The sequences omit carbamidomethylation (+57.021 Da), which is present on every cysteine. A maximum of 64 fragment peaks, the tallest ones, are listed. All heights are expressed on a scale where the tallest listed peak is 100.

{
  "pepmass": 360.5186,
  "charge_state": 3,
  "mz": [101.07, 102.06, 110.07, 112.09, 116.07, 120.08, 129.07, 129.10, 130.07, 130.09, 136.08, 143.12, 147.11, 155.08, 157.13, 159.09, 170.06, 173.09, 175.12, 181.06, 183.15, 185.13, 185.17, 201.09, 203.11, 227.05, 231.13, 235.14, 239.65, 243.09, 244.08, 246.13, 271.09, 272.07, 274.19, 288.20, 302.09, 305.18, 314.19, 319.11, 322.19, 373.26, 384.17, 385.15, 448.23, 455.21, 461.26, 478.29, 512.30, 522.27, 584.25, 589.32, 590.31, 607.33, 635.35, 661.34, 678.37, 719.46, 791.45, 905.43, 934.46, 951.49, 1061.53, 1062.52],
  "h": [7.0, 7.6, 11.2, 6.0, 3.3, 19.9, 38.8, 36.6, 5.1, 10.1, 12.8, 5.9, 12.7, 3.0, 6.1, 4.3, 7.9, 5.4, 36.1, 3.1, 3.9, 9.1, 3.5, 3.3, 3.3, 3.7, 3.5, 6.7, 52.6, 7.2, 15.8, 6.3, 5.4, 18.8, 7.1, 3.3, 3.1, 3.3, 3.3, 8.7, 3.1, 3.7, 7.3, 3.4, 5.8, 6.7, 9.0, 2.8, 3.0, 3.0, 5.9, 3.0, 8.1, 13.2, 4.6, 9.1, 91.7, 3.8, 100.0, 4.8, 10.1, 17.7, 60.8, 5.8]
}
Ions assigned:
y1 +R 175.12
y3 +FR 478.29
y3++ 239.65
y4 +E 607.33
y5 +A 678.37
y6 +L 791.45
y7 +C 951.49
b7 905.43
y2-NH3 314.19
y3-NH3 461.26
y3-NH3++ 231.13
y4-H2O 589.32
y4-NH3 590.31
y5-NH3 661.34
y7-NH3 934.46
b2-H2O 271.09
b2-NH3 272.07
b3-H2O 384.17
b3-NH3 385.15
b4-H2O 455.21
b5-H2O 584.25
a1 101.07
internal LA-CO 157.13
internal AE-CO 173.09
internal LA 185.13
internal AE 201.09
immonium E 102.06
immonium R-NH3 112.09
immonium F 120.08
Top hit: QCLAEFRR - 99%
Mods: only the fixed ones; Chemical formula: C45H74N16O13S; Mass error: -0.2 ppm; Matched intensity: 59%; Cleavages seen: 6 of 7; From protein: Probable rRNA-processing protein EBP2 (Ebna1bp2, Q9D903); Protein positions: 55-62; Organism: Mus musculus; Neutral mass: 1078.534 Da

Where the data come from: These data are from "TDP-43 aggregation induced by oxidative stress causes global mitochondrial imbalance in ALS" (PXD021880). This one is from Mus musculus. The digestion used trypsin. The data come from Q Exactive HF. Charge deconvolution was applied to those fragments whose charge was readable.